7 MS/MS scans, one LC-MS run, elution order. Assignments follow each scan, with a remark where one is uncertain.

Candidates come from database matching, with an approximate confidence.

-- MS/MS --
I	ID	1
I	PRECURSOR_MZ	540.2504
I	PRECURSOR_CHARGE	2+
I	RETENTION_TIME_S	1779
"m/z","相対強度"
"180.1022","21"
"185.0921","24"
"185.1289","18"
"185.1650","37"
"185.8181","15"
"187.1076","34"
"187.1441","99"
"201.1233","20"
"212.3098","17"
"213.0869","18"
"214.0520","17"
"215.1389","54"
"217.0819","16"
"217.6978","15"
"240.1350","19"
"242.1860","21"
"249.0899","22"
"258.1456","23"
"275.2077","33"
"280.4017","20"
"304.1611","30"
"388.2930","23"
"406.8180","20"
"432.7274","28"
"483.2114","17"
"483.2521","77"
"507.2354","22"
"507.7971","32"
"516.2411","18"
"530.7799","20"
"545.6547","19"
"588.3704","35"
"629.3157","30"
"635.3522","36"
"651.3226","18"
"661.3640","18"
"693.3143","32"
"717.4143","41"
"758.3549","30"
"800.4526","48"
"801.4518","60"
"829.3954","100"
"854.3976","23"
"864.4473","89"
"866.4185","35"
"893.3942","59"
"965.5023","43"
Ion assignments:
m/z 507.2354: y4
m/z 693.3143: y5
m/z 893.3942: y7
m/z 187.1076: b2
m/z 258.1456: b3
m/z 758.3549: b7
m/z 629.3157: y5-CH4SO
m/z 829.3954: y7-CH4SO
m/z 240.1350: b3-H2O
Candidate: SVAEWNAM(+15.99)R
How sure: 0.90
Alternatives: -
Calculated mass: 1078.4866 Da
Cleavages seen: 5 of 8

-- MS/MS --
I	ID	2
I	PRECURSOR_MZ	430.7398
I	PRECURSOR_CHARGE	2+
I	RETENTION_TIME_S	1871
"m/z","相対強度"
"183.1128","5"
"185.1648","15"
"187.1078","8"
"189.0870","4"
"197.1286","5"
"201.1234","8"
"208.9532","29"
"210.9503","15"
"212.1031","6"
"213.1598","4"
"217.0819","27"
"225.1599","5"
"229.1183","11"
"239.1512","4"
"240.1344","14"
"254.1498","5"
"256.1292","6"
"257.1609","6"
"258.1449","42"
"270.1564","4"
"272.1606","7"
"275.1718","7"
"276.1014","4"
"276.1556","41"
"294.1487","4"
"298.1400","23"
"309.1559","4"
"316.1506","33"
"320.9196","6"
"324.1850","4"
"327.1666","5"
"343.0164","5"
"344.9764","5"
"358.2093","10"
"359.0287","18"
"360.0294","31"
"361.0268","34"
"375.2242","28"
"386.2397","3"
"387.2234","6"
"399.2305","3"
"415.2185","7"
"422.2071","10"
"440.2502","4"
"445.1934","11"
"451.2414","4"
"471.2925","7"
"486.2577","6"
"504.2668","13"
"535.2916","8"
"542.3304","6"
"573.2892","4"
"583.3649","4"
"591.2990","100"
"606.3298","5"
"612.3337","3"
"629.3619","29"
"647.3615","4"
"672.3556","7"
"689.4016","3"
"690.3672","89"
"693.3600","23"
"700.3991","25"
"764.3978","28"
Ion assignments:
m/z 276.1556: y2
m/z 375.2242: y3
m/z 504.2668: y4
m/z 591.2990: y5
m/z 690.3672: y6
m/z 486.2577: b5
m/z 258.1449: y2-H2O
m/z 573.2892: y5-H2O
m/z 672.3556: y6-H2O
m/z 298.1400: internal VSE-H2O
m/z 316.1506: internal VSE
m/z 415.2185: internal VSEV
m/z 445.1934: internal SEVE
Candidate: GLVSEVEK
How sure: 0.99
Alternatives: -
Calculated mass: 859.4651 Da
Cleavages seen: 5 of 7

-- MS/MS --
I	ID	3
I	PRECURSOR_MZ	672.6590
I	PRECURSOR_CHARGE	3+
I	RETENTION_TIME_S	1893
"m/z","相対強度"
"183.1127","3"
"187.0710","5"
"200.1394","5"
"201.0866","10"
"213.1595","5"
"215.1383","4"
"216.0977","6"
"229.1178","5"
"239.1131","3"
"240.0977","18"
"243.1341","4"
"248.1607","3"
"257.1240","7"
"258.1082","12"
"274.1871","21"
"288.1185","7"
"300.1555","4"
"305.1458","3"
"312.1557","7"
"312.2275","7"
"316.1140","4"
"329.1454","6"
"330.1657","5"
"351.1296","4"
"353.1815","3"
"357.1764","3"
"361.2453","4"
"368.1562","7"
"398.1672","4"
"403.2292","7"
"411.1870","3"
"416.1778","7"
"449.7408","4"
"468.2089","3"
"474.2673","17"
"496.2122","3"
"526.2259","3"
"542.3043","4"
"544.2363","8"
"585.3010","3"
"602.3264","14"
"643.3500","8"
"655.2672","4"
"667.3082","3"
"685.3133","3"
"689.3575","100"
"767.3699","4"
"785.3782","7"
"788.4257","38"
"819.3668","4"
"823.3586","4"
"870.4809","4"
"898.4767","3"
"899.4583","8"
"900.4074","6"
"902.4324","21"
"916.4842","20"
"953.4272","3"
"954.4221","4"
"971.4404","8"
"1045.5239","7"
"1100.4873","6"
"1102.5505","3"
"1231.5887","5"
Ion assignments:
m/z 274.1871: y2
m/z 403.2292: y3
m/z 474.2673: y4
m/z 602.3264: y5
m/z 689.3575: y6
m/z 788.4257: y7
m/z 916.4842: y8
m/z 1045.5239: y9
m/z 1231.5887: y11
m/z 288.1185: b3
m/z 416.1778: b4
m/z 544.2363: b5
m/z 785.3782: b7
m/z 900.4074: b8
m/z 971.4404: b9
m/z 1100.4873: b10
m/z 585.3010: y5-NH3
m/z 898.4767: y8-H2O
m/z 899.4583: y8-NH3
m/z 449.7408: y8-H2O++
m/z 398.1672: b4-H2O
m/z 526.2259: b5-H2O
m/z 655.2672: b6-NH3
m/z 767.3699: b7-H2O
m/z 953.4272: b9-H2O
m/z 954.4221: b9-NH3
m/z 187.0710: internal DA
m/z 201.0866: internal AE
m/z 216.0977: internal SQ
m/z 229.1178: internal LD
m/z 240.0977: internal EQ-H2O
m/z 257.1240: internal QQ
m/z 258.1082: internal EQ
m/z 300.1555: internal LDA
m/z 316.1140: internal DAE
m/z 329.1454: internal AEQ
m/z 357.1764: internal QLD
Candidate: SAEQQQLDAEQVSQAEVR
How sure: 0.99
Alternatives: -
Calculated mass: 2014.9556 Da
Cleavages seen: 13 of 17

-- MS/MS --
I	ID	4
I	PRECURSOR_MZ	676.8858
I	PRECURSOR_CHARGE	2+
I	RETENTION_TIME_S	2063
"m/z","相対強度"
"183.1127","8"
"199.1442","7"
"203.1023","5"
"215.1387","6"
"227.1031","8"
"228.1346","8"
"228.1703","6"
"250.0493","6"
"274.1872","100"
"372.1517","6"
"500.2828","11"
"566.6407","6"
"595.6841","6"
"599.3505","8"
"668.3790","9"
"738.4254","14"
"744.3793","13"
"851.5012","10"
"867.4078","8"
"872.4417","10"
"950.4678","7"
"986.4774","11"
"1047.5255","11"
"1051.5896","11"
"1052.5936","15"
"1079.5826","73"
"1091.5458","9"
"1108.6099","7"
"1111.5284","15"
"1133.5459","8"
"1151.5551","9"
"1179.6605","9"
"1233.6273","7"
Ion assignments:
m/z 274.1872: y2
m/z 500.2828: y4
m/z 599.3505: y5
m/z 228.1346: b2
m/z 1079.5826: b9
m/z 738.4254: y6-NH3
m/z 851.5012: y7-NH3
m/z 1108.6099: y9-NH3
m/z 1051.5896: a9
m/z 668.3790: parent-NH3++
m/z 227.1031: internal PE
m/z 372.1517: internal NEQ
Candidate: INEQIRVPEVR
How sure: 0.90
Alternatives: -
Calculated mass: 1351.7572 Da
Cleavages seen: 4 of 10

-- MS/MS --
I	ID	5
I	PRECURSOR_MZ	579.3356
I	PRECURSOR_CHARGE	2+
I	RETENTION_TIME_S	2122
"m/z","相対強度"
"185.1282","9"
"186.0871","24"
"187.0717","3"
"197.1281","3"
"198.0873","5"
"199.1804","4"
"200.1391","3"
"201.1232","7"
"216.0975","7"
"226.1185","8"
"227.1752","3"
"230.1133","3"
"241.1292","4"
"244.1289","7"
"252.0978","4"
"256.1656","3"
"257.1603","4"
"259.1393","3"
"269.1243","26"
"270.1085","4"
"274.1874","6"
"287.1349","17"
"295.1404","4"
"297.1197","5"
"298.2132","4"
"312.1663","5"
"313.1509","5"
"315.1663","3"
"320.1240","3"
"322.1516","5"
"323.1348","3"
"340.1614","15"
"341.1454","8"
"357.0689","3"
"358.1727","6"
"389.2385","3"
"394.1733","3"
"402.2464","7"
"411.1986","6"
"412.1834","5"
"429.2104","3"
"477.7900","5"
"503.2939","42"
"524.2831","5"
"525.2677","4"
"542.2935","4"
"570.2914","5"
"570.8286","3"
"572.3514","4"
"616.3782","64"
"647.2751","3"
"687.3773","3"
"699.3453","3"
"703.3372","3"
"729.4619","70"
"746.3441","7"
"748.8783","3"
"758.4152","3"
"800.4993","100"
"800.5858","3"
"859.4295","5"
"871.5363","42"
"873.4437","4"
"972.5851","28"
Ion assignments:
m/z 274.1874: y2
m/z 402.2464: y3
m/z 503.2939: y4
m/z 616.3782: y5
m/z 729.4619: y6
m/z 800.4993: y7
m/z 871.5363: y8
m/z 972.5851: y9
m/z 186.0871: b2
m/z 287.1349: b3
m/z 358.1727: b4
m/z 429.2104: b5
m/z 542.2935: b6
m/z 257.1603: y2-NH3
m/z 477.7900: y9-H2O++
m/z 269.1243: b3-H2O
m/z 270.1085: b3-NH3
m/z 340.1614: b4-H2O
m/z 341.1454: b4-NH3
m/z 411.1986: b5-H2O
m/z 412.1834: b5-NH3
m/z 524.2831: b6-H2O
m/z 525.2677: b6-NH3
m/z 259.1393: a3
m/z 570.8286: parent-NH3++
m/z 185.1282: internal AL
m/z 198.0873: internal NT-H2O
m/z 199.1804: internal LI-CO
m/z 216.0975: internal NT
m/z 226.1185: internal TAA-H2O
m/z 227.1752: internal LI
m/z 230.1133: internal TQ
m/z 244.1289: internal TAA
m/z 256.1656: internal AAL
m/z 298.2132: internal ALI
Candidate: ANTAALITQVR
How sure: 0.99
Alternatives: -
Calculated mass: 1156.6564 Da
Cleavages seen: 8 of 10

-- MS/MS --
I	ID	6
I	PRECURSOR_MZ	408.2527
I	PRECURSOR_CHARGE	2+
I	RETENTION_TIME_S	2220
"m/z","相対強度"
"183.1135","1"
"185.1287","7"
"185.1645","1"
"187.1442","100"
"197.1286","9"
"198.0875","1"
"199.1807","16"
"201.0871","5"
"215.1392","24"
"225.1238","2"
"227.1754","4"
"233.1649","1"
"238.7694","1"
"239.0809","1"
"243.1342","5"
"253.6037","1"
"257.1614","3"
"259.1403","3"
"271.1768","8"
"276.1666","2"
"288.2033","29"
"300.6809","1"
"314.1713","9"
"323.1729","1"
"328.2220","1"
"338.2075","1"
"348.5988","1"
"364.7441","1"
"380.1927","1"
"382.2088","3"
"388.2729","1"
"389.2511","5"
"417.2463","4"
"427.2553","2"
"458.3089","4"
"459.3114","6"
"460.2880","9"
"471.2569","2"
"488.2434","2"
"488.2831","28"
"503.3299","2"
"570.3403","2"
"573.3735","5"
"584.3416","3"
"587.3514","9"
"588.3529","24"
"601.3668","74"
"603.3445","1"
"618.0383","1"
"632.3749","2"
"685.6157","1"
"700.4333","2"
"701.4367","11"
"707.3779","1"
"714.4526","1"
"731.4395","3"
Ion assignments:
m/z 288.2033: y2
m/z 417.2463: y3
m/z 488.2831: y4
m/z 601.3668: y5
m/z 714.4526: y6
m/z 215.1392: b2
m/z 328.2220: b3
m/z 271.1768: y2-NH3
m/z 471.2569: y4-NH3
m/z 584.3416: y5-NH3
m/z 197.1286: b2-H2O
m/z 187.1442: a2
m/z 185.1287: internal IA
m/z 201.0871: internal AE
m/z 225.1238: internal EL-H2O
m/z 243.1342: internal EL
m/z 314.1713: internal IAE
Candidate: TIIAELR
How sure: 0.99
Alternatives: -
Calculated mass: 814.4913 Da
Cleavages seen: 5 of 6
Likely co-fragmented peptide: ILEAIVR (2+, m/z 407.26): b2 227.1754, b4 427.2553, y4 458.3089, y5 587.3514, y6 700.4333

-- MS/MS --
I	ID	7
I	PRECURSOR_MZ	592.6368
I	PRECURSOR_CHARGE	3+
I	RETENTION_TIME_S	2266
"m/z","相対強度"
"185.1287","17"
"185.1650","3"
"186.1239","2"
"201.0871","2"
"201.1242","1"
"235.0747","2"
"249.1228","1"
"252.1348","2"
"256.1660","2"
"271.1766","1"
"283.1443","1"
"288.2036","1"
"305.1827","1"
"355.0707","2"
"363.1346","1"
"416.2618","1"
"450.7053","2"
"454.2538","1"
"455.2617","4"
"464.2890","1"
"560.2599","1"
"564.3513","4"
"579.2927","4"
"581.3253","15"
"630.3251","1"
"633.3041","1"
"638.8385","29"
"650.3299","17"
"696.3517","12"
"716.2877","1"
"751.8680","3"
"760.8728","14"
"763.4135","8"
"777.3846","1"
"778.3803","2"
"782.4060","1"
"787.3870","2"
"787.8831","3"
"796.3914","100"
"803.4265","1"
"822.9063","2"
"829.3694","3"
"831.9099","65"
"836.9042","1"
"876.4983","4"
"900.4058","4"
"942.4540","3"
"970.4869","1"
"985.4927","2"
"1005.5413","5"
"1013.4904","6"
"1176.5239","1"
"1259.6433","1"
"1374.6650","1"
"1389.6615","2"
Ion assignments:
m/z 186.1239: y3++
m/z 985.4927: b11
m/z 455.2617: y4-NH3
m/z 782.4060: b9-NH3
Candidate: ASGVNLASVDAGDFTPVR
How sure: 0.60
Alternatives: something else 0.40

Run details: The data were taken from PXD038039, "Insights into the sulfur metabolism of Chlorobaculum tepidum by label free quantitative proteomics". The sample comes from Chlorobaculum tepidum TLS. Sample details: material: extracellular sulfur globules; time: 40 hours post incubation. Digestion was done with trypsin. Fragmentation mode: HCD.